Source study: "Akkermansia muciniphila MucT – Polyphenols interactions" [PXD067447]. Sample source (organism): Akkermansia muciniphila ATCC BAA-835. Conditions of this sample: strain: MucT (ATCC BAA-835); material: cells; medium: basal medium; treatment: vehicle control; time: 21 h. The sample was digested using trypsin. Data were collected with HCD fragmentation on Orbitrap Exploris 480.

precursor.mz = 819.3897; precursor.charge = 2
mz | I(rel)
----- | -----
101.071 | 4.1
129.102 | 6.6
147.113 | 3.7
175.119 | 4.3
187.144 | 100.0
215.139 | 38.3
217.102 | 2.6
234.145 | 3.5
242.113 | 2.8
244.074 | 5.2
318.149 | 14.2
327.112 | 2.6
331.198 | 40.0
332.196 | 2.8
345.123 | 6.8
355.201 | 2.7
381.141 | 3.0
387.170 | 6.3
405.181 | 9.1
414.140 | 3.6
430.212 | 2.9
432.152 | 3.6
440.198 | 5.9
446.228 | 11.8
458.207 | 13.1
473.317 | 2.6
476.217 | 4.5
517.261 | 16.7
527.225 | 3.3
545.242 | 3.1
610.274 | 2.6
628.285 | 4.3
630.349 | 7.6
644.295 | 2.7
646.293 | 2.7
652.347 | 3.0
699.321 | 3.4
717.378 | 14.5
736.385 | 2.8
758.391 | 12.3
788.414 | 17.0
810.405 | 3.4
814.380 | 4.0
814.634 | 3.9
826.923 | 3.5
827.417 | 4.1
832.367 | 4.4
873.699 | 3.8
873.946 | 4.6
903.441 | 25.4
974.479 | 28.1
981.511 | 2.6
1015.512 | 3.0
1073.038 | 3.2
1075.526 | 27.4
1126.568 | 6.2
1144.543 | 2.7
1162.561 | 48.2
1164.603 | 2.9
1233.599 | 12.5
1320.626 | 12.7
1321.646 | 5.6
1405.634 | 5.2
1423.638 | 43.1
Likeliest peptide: TICSASTADASIADPSK (prob. 0.99)
Modifications: none
Elemental formula: C66H112N18O28S
Calculated mass: 1636.7614 Da
Precursor error: +2.1 ppm
Bond coverage: 15 of 16
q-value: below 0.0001
Species: Akkermansia muciniphila
Measured neutral mass: 1636.765 Da
Peaks accounted for: y1-H2O (129.102), y1 (147.113), a2 (187.144), b2 (215.139), internal IC (217.102), y2 (234.145), b3 (318.149), y3 (331.198), b4-H2O (387.170), b4 (405.181), y4 (446.228), b5-H2O (458.207), b5 (476.217), y5 (517.261), b6-H2O (545.242), y6 (630.349), b7-H2O (646.293), y7 (717.378), y8 (788.414), y9 (903.441), y10 (974.479), y11 (1075.526), y12-H2O (1144.543), y12 (1162.561), y13 (1233.599), y14 (1320.626), y15-H2O (1405.634), y15 (1423.638)